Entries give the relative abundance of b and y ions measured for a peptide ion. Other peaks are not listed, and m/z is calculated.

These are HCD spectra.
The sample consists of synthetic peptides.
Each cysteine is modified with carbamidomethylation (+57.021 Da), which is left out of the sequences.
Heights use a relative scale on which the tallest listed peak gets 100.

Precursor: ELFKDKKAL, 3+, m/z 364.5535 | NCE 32
132.102 | 84 "y(1)" / 203.139 | 23 "y(2)" / 230.168 | 3 "y(4)++" / 243.134 | 6 "b(2)" / 287.682 | 7 "y(5)++" / 331.234 | 57 "y(3)" / 351.729 | 59 "y(6)++" / 425.263 | 100 "y(7)++"
445.261 | 17 "b(7)++" / 459.329 | 29 "y(4)" / 480.779 | 54 "b(8)++" / 481.805 | 11 "y(8)++" / 574.356 | 81 "y(5)" / 702.451 | 43 "y(6)" / 849.519 | 4 "y(7)"

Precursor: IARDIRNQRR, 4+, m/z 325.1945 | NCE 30
175.119 | 9 "y(1)" / 185.128 | 1 "b(2)" / 243.812 | 1 "y(5)+++" / 281.507 | 100 "y(6)+++" / 287.164 | 3 "y(4)++" / 341.230 | 7 "b(3)" / 395.562 | 1 "y(9)+++" / 421.757 | 1 "y(6)++"
456.257 | 32 "b(4)"

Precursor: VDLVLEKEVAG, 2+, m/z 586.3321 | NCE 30
147.076 | 39 "y(2)" / 215.103 | 47 "b(2)" / 246.145 | 3 "y(3)" / 328.187 | 100 "b(3)" / 373.208 | 2 "y(7)++" / 422.742 | 2 "y(8)++" / 427.255 | 18 "b(4)" / 463.763 | 8 "b(8)++"
503.282 | 24 "y(5)" / 540.339 | 6 "b(5)" / 632.325 | 32 "y(6)" / 669.382 | 7 "b(6)" / 745.409 | 70 "y(7)" / 797.477 | 5 "b(7)" / 844.477 | 27 "y(8)" / 926.519 | 43 "b(8)"
957.562 | 9 "y(9)" / 1025.588 | 20 "b(9)" / 1072.589 | 6 "y(10)"

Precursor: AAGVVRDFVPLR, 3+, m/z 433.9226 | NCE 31
143.081 | 10 "b(2)" / 175.119 | 10 "y(1)" / 193.132 | 2 "y(3)++" / 200.103 | 3 "b(3)" / 385.256 | 15 "y(3)" / 451.764 | 2 "y(7)++" / 484.324 | 2 "y(4)" / 501.298 | 11 "y(8)++"
550.832 | 4 "y(9)++" / 579.343 | 100 "y(10)++" / 614.862 | 34 "y(11)++" / 631.393 | 5 "y(5)" / 669.368 | 1 "b(7)" / 746.420 | 4 "y(6)" / 816.436 | 3 "b(8)"

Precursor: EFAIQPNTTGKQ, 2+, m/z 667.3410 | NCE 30
147.076 | 21 "y(1)" / 275.171 | 4 "y(2)" / 277.118 | 3 "b(2)" / 332.193 | 9 "y(3)" / 348.155 | 4 "b(3)" / 373.196 | 2 "y(7)++" / 433.241 | 11 "y(4)" / 437.225 | 2 "y(8)++"
461.239 | 12 "b(4)" / 534.288 | 6 "y(5)" / 589.298 | 7 "b(5)" / 648.331 | 4 "y(6)" / 745.384 | 100 "y(7)" / 873.442 | 7 "y(8)"

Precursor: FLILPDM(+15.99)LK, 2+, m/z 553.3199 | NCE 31
260.197 | 2 "y(2)" / 261.160 | 84 "b(2)" / 310.160 | 6 "y(5)++" / 374.244 | 21 "b(3)" / 407.232 | 9 "y(3)" / 522.259 | 5 "y(4)" / 619.312 | 100 "y(5)" / 732.396 | 47 "y(6)"
845.480 | 55 "y(7)" / 958.564 | 4 "y(8)"